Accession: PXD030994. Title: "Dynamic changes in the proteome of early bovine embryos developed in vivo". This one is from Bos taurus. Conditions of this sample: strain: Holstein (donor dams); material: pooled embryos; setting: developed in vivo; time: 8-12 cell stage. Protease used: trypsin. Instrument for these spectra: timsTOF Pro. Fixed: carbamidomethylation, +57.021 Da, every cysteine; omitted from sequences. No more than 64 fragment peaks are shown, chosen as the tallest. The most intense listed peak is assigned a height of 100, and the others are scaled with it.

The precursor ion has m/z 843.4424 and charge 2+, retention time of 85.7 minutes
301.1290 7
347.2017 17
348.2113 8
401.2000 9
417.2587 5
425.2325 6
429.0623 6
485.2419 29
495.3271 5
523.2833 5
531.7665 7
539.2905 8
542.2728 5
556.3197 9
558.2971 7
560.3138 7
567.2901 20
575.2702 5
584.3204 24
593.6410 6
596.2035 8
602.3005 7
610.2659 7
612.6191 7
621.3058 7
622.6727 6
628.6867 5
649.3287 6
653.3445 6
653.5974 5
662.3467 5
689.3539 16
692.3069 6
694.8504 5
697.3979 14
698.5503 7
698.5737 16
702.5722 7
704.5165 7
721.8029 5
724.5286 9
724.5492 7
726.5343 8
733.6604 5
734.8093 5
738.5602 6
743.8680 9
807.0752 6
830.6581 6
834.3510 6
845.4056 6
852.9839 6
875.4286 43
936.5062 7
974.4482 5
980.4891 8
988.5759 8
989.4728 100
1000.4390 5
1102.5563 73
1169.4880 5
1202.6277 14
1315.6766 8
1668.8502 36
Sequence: AIWNVINWENVTAR, 0.99
Chemical formula: C77H116N22O21; Theoretical neutral mass: 1684.8685 Da; Share of listed intensity explained: 52%; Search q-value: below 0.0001; Protein: Superoxide dismutase [Mn], mitochondrial (SOD2, P41976); Precursor neutral mass: 1684.870 Da; Order taken from the database: A1-W3, N10-V11, T12-R14
Ions assigned:
301.1290 7 int WN
347.2017 17 y3
348.2113 8 unknown
401.2000 9 unknown
417.2587 5 unknown
425.2325 6 unknown
429.0623 6 unknown
485.2419 29 b4
495.3271 5 unknown
523.2833 5 unknown
531.7665 7 unknown
539.2905 8 unknown
542.2728 5 unknown
556.3197 9 a5
558.2971 7 unknown
560.3138 7 y5
567.2901 20 b5-NH3
575.2702 5 unknown
584.3204 24 b5
593.6410 6 unknown
596.2035 8 unknown
602.3005 7 unknown
610.2659 7 unknown
612.6191 7 unknown
621.3058 7 unknown
622.6727 6 unknown
628.6867 5 unknown
649.3287 6 y11-H2O++
653.3445 6 unknown
653.5974 5 unknown
662.3467 5 unknown
689.3539 16 y6
692.3069 6 unknown
694.8504 5 unknown
697.3979 14 b6
698.5503 7 unknown
698.5737 16 unknown
702.5722 7 unknown
704.5165 7 unknown
721.8029 5 unknown
724.5286 9 unknown
724.5492 7 unknown
726.5343 8 unknown
733.6604 5 unknown
734.8093 5 unknown
738.5602 6 unknown
743.8680 9 unknown
807.0752 6 unknown
830.6581 6 unknown
834.3510 6 unknown
845.4056 6 unknown
852.9839 6 unknown
875.4286 43 y7
936.5062 7 unknown
974.4482 5 unknown
980.4891 8 b8-NH3
988.5759 8 unknown
989.4728 100 y8
1000.4390 5 unknown
1102.5563 73 y9
1169.4880 5 unknown
1202.6277 14 unknown
1315.6766 8 y11
1668.8502 36 unknown